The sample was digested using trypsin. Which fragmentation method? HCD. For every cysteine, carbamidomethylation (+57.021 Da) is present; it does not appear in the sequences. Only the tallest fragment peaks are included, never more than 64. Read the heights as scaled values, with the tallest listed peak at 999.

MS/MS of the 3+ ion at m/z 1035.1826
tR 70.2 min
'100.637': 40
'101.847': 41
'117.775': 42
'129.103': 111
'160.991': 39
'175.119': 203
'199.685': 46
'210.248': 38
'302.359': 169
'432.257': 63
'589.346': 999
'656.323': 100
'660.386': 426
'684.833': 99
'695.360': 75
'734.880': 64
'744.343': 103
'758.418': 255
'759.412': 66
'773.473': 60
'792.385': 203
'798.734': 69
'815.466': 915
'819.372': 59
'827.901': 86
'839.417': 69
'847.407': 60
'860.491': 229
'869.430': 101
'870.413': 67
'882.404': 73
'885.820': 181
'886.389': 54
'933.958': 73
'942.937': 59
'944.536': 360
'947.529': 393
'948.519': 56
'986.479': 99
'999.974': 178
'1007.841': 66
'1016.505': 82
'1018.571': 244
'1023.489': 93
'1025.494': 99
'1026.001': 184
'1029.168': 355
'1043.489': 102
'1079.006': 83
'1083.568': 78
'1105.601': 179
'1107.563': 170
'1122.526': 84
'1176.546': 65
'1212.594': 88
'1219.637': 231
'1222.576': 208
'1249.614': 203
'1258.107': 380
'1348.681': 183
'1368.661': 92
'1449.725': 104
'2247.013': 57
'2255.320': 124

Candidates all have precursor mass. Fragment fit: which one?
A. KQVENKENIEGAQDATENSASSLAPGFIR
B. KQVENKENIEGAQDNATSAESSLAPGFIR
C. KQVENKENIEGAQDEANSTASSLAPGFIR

Best fit: A

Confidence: confident
Matched peaks: 175.12 y1, 589.35 y5, 660.39 y6, 734.88 b13++, 773.47 y7, 792.39 b14++, 827.90 b15++, 839.42 b7-NH3, 860.49 y8, 869.43 b16-H2O++, 933.96 b17-H2O++, 942.94 b17++, 947.53 y9, 999.97 b18++, 1018.57 y10, 1029.17 p-H2O+++, 1043.49 b19++, 1079.01 b20++, 1083.57 b9, 1105.60 y11, 1122.53 b21++, 1219.64 y12, 1222.58 b23++, 1258.11 b24++, 1348.68 y13, 1449.73 y14